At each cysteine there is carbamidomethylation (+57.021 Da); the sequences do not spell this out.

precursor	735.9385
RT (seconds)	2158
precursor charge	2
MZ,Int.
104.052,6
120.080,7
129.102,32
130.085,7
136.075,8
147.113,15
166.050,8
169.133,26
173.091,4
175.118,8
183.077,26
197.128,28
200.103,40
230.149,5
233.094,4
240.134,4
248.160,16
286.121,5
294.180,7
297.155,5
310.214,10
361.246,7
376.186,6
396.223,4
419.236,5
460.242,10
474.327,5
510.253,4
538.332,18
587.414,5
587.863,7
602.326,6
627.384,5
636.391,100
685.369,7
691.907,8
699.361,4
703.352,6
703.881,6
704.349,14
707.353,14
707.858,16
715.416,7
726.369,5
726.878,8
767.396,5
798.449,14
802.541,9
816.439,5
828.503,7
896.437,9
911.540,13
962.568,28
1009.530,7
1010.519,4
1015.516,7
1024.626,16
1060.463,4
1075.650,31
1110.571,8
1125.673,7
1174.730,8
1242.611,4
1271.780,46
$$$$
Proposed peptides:
#1 AQPVICSKLLLTK (0.99)
Mods: only the fixed ones
Molecular formula: C66H119N17O18S
Theoretical neutral mass: 1469.8640 Da
Precursor error: -1.0 ppm
Explained intensity: 64%
Neutral mass: 1469.862 Da
Stretches of unproven order: A1-Q2, S7-K8
Peak annotations:
y1: 147.113
y2: 248.160
y3: 361.246
y4: 474.327
y5: 587.414
y7: 802.541
y8: 962.568
y9: 1075.650
y9^2: 538.332
y10: 1174.730
y10^2: 587.863
y11: 1271.780
y11^2: 636.391
b2: 200.103
b3: 297.155
b4: 396.223
y1-H2O: 129.102
y1-NH3: 130.085
y2-H2O: 230.149
y11-H2O^2: 627.384
y12-NH3^2: 691.907
b2-NH3: 183.077
internal-PV-CO: 169.133
internal-PV: 197.128
internal-PVI: 310.214
internal-PVICSK: 685.369

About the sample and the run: Fragmentation | HCD. Sample: chemically synthesised peptides.